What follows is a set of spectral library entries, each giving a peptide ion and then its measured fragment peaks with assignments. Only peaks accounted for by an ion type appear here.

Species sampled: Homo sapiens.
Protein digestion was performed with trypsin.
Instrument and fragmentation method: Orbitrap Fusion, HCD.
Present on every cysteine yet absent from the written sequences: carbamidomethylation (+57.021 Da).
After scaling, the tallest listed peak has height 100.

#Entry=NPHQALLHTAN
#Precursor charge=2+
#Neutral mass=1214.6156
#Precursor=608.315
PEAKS
110.071 ... 100 (Imm-H)
133.061 ... 23 (y1)
145.097 ... 7 (int. TA-CO)
173.092 ... 13 (int. TA)
184.107 ... 5 (a2)
195.077 ... 23 (b2-NH3)
204.097 ... 5 (y2)
212.103 ... 4 (b2)
221.103 ... 4 (int. HT-H2O)
235.118 ... 17 (int. PH)
239.113 ... 19 (int. HT)
251.149 ... 6 (int. LH)
266.124 ... 47 (int. HQ)
305.145 ... 6 (y3)
313.186 ... 5 (int. QAL)
331.151 ... 45 (b3-H2O)
337.161 ... 4 (int. HQA)
349.161 ... 8 (b3)
379.209 ... 24 (b7-NH3(2+))
424.193 ... 19 (y4-H2O)
425.176 ... 5 (y4-NH3)
435.271 ... 6 (int. ALLH)
442.204 ... 29 (y4)
447.240 ... 5 (b8-H2O(2+))
447.734 ... 7 (b8-NH3(2+))
450.247 ... 31 (int. HQAL)
477.222 ... 5 (b4)
493.762 ... 30 (y9-H2O(2+))
497.764 ... 14 (b9-H2O(2+))
502.767 ... 68 (y9(2+))
506.769 ... 8 (b9(2+))
537.277 ... 5 (y5-H2O)
551.296 ... 5 (y10(2+))
555.287 ... 4 (y5)
599.800 ... 6 (p-NH3(2+))
644.312 ... 6 (b6-NH3)
668.373 ... 6 (y6)
721.398 ... 8 (y7-H2O)
739.407 ... 24 (y7)
756.414 ... 6 (b7-H2O)
757.401 ... 8 (b7-NH3)
774.426 ... 28 (b7)
849.455 ... 16 (y8-H2O)
850.448 ... 21 (y8-NH3)
867.466 ... 21 (y8)
1004.529 ... 15 (y9)
Match probability: 99%

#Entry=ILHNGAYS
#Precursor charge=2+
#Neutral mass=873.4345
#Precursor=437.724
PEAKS
110.071 ... 13 (Imm-H)
136.076 ... 100 (Imm-Y)
172.072 ... 2 (int. NG)
199.180 ... 4 (a2)
223.155 ... 1 (int. LH-CO)
243.108 ... 6 (int. NGA)
251.102 ... 4 (y2-H2O)
251.150 ... 8 (int. LH)
252.109 ... 11 (int. HN)
268.153 ... 1 (b5(2+))
269.113 ... 13 (y2)
309.130 ... 7 (int. HNG)
315.635 ... 3 (y6-H2O(2+))
346.224 ... 2 (b3-H2O)
364.234 ... 16 (b3)
365.194 ... 3 (int. LHN)
380.167 ... 19 (int. HNGA)
406.170 ... 2 (int. NGAY)
422.215 ... 4 (int. LHNG)
450.281 ... 1 (a4)
478.276 ... 4 (b4)
507.304 ... 2 (a5)
518.272 ... 3 (b5-NH3)
535.298 ... 14 (b5)
578.340 ... 16 (a6)
588.324 ... 3 (b6-H2O)
589.308 ... 8 (b6-NH3)
606.336 ... 43 (b6)
630.260 ... 2 (y6-H2O)
648.273 ... 1 (y6)
741.404 ... 2 (a7)
752.374 ... 1 (b7-NH3)
769.400 ... 4 (b7)
Match probability: 98%

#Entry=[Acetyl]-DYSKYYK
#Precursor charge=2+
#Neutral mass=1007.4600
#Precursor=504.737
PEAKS
129.102 ... 27 (y1-H2O)
130.050 ... 8 (a1)
130.086 ... 15 (y1-NH3)
136.076 ... 36 (Imm-Y)
147.113 ... 30 (y1)
216.134 ... 11 (int. SK)
223.108 ... 2 (int. YS-CO)
233.092 ... 11 (int. YS-H2O)
251.102 ... 51 (int. YS)
292.166 ... 4 (y2-H2O)
293.113 ... 50 (a2)
303.097 ... 17 (b2-H2O)
310.176 ... 28 (y2)
321.109 ... 4 (b2)
361.187 ... 7 (int. YSK-H2O)
379.198 ... 10 (int. YSK)
426.219 ... 16 (y6(2+))
455.228 ... 2 (y3-H2O)
473.239 ... 33 (y3)
495.732 ... 25 (p-H2O(2+))
518.225 ... 6 (b4-H2O)
536.237 ... 1 (b4)
542.260 ... 12 (int. YSKY)
601.333 ... 11 (y4)
670.357 ... 7 (y5-H2O)
681.287 ... 13 (b5-H2O)
688.366 ... 100 (y5)
699.297 ... 7 (b5)
844.352 ... 2 (b6-H2O)
851.427 ... 8 (y6)
862.359 ... 5 (b6)
Match probability: 85%

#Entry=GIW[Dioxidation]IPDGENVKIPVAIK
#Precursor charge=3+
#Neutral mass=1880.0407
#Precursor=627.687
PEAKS
129.102 ... 6 (y1-H2O)
130.086 ... 4 (y1-NH3)
143.118 ... 53 (a2)
147.113 ... 15 (y1)
169.133 ... 1 (int. PV-CO)
171.113 ... 20 (b2)
197.128 ... 2 (int. PV)
213.086 ... 5 (int. PD)
260.197 ... 11 (y2)
268.165 ... 6 (int. PVA)
270.107 ... 4 (int. PDG)
304.165 ... 24 (int. IW[Dioxidation]-CO)
331.234 ... 9 (y3)
332.159 ... 6 (int. IW[Dioxidation])
361.187 ... 11 (a3)
381.249 ... 6 (int. IPVA)
389.181 ... 65 (b3)
399.151 ... 6 (int. PDGE)
400.181 ... 2 (int. GENV)
502.268 ... 2 (b4)
513.194 ... 5 (int. PDGEN)
527.354 ... 30 (y5)
584.359 ... 17 (y11(2+))
612.261 ... 14 (int. PDGENV)
640.437 ... 9 (y6)
641.873 ... 8 (y12(2+))
681.393 ... 7 (y13-H2O(2+))
681.891 ... 9 (y13-NH3(2+))
690.397 ... 100 (y13(2+))
746.939 ... 11 (y14(2+))
768.534 ... 14 (y7)
855.978 ... 2 (y15(2+))
867.606 ... 6 (y8)
981.646 ... 7 (y9)
1167.706 ... 4 (y11)
1282.737 ... 6 (y12)
1379.787 ... 10 (y13)
Match probability: 90%

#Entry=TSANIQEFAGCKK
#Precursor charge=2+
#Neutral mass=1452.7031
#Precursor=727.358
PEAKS
129.102 ... 10 (y1-H2O)
130.086 ... 2 (y1-NH3)
141.066 ... 1 (int. SA-H2O)
147.113 ... 4 (y1)
158.092 ... 1 (int. AN-CO)
159.077 ... 1 (int. SA)
161.092 ... 15 (a2)
171.076 ... 18 (b2-H2O)
186.087 ... 15 (int. AN)
189.087 ... 20 (b2)
200.139 ... 9 (int. NI-CO)
218.059 ... 2 (int. GC)
228.135 ... 4 (int. NI)
242.113 ... 27 (b3-H2O)
242.150 ... 1 (int. IQ)
258.108 ... 4 (int. QE)
260.124 ... 8 (b3)
273.119 ... 8 (int. SAN)
275.208 ... 9 (y2)
289.096 ... 2 (int. AGC)
289.133 ... 6 (int. CK)
299.172 ... 5 (int. ANI)
346.152 ... 2 (int. GCK)
346.172 ... 4 (a4)
356.156 ... 5 (b4-H2O)
356.193 ... 4 (int. NIQ)
357.140 ... 6 (b4-NH3)
371.193 ... 1 (int. IQE)
374.167 ... 34 (b4)
386.204 ... 3 (int. SANI)
405.177 ... 2 (int. QEF)
417.194 ... 3 (int. AGCK)
435.238 ... 10 (y3)
436.165 ... 2 (int. FAGC)
459.257 ... 11 (a5)
469.240 ... 6 (b5-H2O)
470.225 ... 8 (b5-NH3)
475.232 ... 2 (y4-NH3)
475.724 ... 5 (y8-NH3(2+))
484.236 ... 4 (y8(2+))
487.251 ... 16 (b5)
492.260 ... 29 (y4)
540.780 ... 5 (y9(2+))
563.297 ... 28 (y5)
589.290 ... 5 (y10-NH3(2+))
597.803 ... 6 (y10(2+))
598.289 ... 2 (b6-NH3)
624.803 ... 6 (y11-NH3(2+))
633.318 ... 20 (y11(2+))
667.827 ... 2 (y12-H2O(2+))
668.324 ... 2 (y12-NH3(2+))
676.834 ... 9 (y12(2+))
710.365 ... 47 (y6)
718.848 ... 8 (p-NH3(2+))
744.354 ... 1 (b7)
821.401 ... 11 (y7-H2O)
839.408 ... 61 (y7)
949.456 ... 23 (y8-H2O)
950.441 ... 59 (y8-NH3)
967.466 ... 100 (y8)
1063.528 ... 2 (y9-NH3)
1080.549 ... 45 (y9)
1177.563 ... 7 (y10-NH3)
1194.592 ... 31 (y10)
1248.601 ... 6 (y11-NH3)
1265.630 ... 21 (y11)
1352.669 ... 2 (y12)
Match probability: 99%